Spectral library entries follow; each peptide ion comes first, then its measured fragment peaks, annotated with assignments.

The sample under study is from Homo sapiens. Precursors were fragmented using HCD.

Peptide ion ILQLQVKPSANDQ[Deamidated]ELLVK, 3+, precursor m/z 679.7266
199.180 (100) (a2)
1214.627 (97) (y11)
242.150 (59) (int. LQ)
841.968 (59) (y15(2+))
905.999 (53) (y16(2+))
897.490 (52) (y16-NH3(2+))
355.234 (48) (b3)
227.175 (46) (b2)
129.102 (46) (y1-H2O)
776.918 (36) (y14-NH3(2+))
671.865 (31) (y12(2+))
353.182 (31)
598.333 (30)
607.816 (29) (y11(2+))
776.421 (25) (y14-H2O(2+))
228.171 (24) (y2-H2O)
785.428 (24) (y14(2+))
246.181 (22) (y2)
962.540 (22) (y17(2+))
896.998 (20) (y16-H2O(2+))
1213.639 (18)
147.113 (17) (y1)
341.219 (16) (int. LQV)
370.209 (16) (int. QLQ)
1342.720 (15) (y12)
214.155 (14) (int. LQ-CO)
721.401 (13) (y13(2+))
845.459 (13) (y7)
730.433 (12) (y6)
359.266 (11) (y3)
452.248 (11)
197.129 (10)
451.264 (10)
601.390 (10) (y5)
225.123 (9)
472.349 (9) (y4)
663.353 (9) (y12-NH3(2+))
468.319 (9) (b4)
130.086 (8) (y1-NH3)
662.854 (8) (y12-H2O(2+))
228.134 (8) (int. QV)
959.506 (8) (y8)
352.198 (7)
1030.545 (7) (y9)
718.363 (7)
607.317 (7)
469.276 (7) (int. QLQV)
717.866 (7)
200.139 (7) (int. QV-CO)
841.474 (7)
726.869 (6)
582.361 (6)
1097.519 (6)
1196.613 (6) (y11-H2O)
131.118 (6)
120.081 (6)
606.299 (6)
1441.790 (6) (y13)
1117.583 (6) (y10)
579.358 (6)
655.318 (6)
791.377 (6)
969.457 (5)
768.406 (5)
Reliability: 99%

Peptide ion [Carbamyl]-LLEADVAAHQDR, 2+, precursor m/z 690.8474
697.338 (100) (y6)
982.471 (87) (y9)
1111.513 (80) (y10)
157.098 (73) (b1)
911.434 (67) (y8)
270.182 (67) (b2)
796.407 (62) (y7)
129.102 (61) (a1)
626.301 (54) (y5)
175.119 (38) (y1)
243.134 (38) (int. LE)
555.264 (37) (y4)
399.224 (36) (b3)
199.181 (36)
227.176 (24)
429.198 (21) (int. LEAD)
418.205 (20) (y3)
215.139 (18) (int. LE-CO)
1154.504 (17)
1224.597 (17) (y11)
316.114 (15) (int. EAD)
356.218 (14)
1093.503 (12) (y10-H2O)
360.175 (11)
298.104 (11) (int. EAD-H2O)
1153.503 (11)
359.172 (11)
382.197 (10)
314.171 (10) (int. LEA)
538.237 (9) (y4-NH3)
491.739 (9) (y9(2+))
225.160 (9)
308.124 (9)
647.396 (9)
242.114 (9)
470.261 (9) (b4)
612.802 (8) (y11(2+))
290.146 (8) (y2)
547.254 (8) (y10-H2O(2+))
349.173 (8) (y6(2+))
110.071 (8) (imm(H))
585.288 (8) (b5)
187.144 (7)
542.280 (7)
288.135 (7)
242.186 (7) (a2)
130.086 (6)
680.311 (6) (y6-NH3)
143.118 (6)
398.706 (6) (y7(2+))
669.859 (6)
894.407 (6) (y8-NH3)
Reliability: 99%

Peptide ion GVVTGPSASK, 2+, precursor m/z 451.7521
647.340 (100) (y7)
546.291 (76) (y6)
129.103 (58) (a2)
746.409 (49) (y8)
157.098 (33) (b2)
489.270 (22) (y5)
453.966 (19)
201.124 (17) (int. VT)
256.167 (14) (b3)
211.145 (13)
173.129 (12) (int. VT-CO)
255.020 (11)
454.975 (9)
728.393 (7) (y8-H2O)
363.025 (5)
373.708 (5) (y8(2+))
364.703 (4) (y8-H2O(2+))
442.747 (4) (p-H2O(2+))
288.206 (4)
365.026 (4)
234.144 (3) (y2)
357.214 (3) (b4)
657.321 (3)
240.137 (3)
129.094 (3)
629.329 (3) (y7-H2O)
213.993 (3)
305.181 (2) (y3)
767.317 (2)
519.242 (2)
317.018 (2)
392.222 (2)
414.195 (2)
396.440 (2)
421.120 (2)
256.133 (2) (int. TGP)
175.119 (2)
262.717 (2)
128.108 (2)
180.012 (1)
127.087 (1)
125.253 (1)
119.987 (1)
Reliability: 99%

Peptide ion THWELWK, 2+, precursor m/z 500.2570
239.114 (100) (b2)
195.088 (68)
761.398 (65) (y5)
159.092 (48) (imm(W))
333.192 (46) (y2)
316.130 (35) (int. WE)
130.086 (33) (y1-NH3)
283.025 (32)
147.113 (32) (y1)
429.213 (32) (int. WEL)
167.093 (32)
129.102 (31) (y1-H2O)
446.276 (31) (y3)
449.732 (30) (y6(2+))
222.087 (26)
110.072 (25) (imm(H))
425.193 (21) (b3)
554.235 (20) (b4)
221.103 (16) (b2-H2O)
122.071 (15)
213.993 (14)
266.994 (14)
667.321 (13) (b5)
166.061 (13)
150.066 (12)
204.077 (12)
575.320 (12) (y4)
178.061 (11)
324.145 (11) (int. HW)
211.119 (10) (a2)
241.004 (10)
300.170 (10) (int. LW)
298.155 (10)
615.290 (9) (int. WELW)
566.272 (8) (int. HWEL)
288.171 (8)
170.060 (8)
193.109 (7)
316.166 (7) (y2-NH3)
187.087 (7)
130.066 (7)
272.176 (7) (int. LW-CO)
768.421 (7)
132.081 (6)
315.182 (6) (y2-H2O)
412.186 (6)
136.075 (5)
453.188 (5) (int. HWE)
649.305 (5) (b5-H2O)
233.042 (5)
435.178 (5) (int. HWE-H2O)
299.102 (5)
536.225 (5) (b4-H2O)
296.151 (4) (int. HW-CO)
166.098 (4)
639.324 (4) (a5)
481.183 (4)
138.066 (4)
587.295 (4)
216.102 (4)
671.373 (4)
328.164 (3)
557.307 (3) (y4-H2O)
270.160 (3)
Reliability: 99%

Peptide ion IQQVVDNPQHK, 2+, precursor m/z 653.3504
837.422 (100) (y7)
242.151 (94) (b2)
936.492 (87) (y8)
1047.524 (74) (y9-NH3)
1064.551 (71) (y9)
509.284 (67) (y4)
738.354 (66) (y6)
623.326 (61) (y5)
370.209 (58) (b3)
131.118 (52)
284.172 (40) (y2)
225.124 (32) (b2-NH3)
588.298 (30) (y10-NH3(2+))
1046.544 (25) (y9-H2O)
101.072 (25) (imm(Q))
587.804 (23) (y10-H2O(2+))
523.775 (20) (y9-H2O(2+))
524.267 (19) (y9-NH3(2+))
257.125 (18) (int. QQ)
495.270 (18)
209.595 (17)
129.102 (16) (y1-H2O)
200.140 (16) (int. QV-CO)
209.607 (15)
147.113 (15) (y1)
339.167 (15)
240.098 (14)
469.278 (13) (b4)
136.076 (13)
579.289 (13)
353.183 (12) (b3-NH3)
110.072 (11) (imm(H))
266.162 (11) (y2-H2O)
187.108 (10)
1029.505 (10)
667.352 (10)
226.118 (9) (int. PQ)
1175.581 (6) (y10-NH3)
228.135 (6) (int. QV)
918.466 (6)
605.317 (6)
419.213 (5) (y7(2+))
311.172 (5)
468.751 (5) (y8(2+))
721.326 (5) (y6-NH3)
214.155 (5) (a2)
491.274 (5) (y4-H2O)
155.082 (5)
819.416 (5) (y7-H2O)
208.097 (5)
175.119 (5)
636.333 (4)
691.319 (4)
554.257 (4)
363.178 (4) (int. PQH)
919.441 (4)
341.182 (4)
592.247 (4)
251.103 (4)
215.139 (4)
438.236 (4)
201.088 (4)
720.339 (4) (y6-H2O)
130.086 (4) (y1-NH3)
Reliability: 99%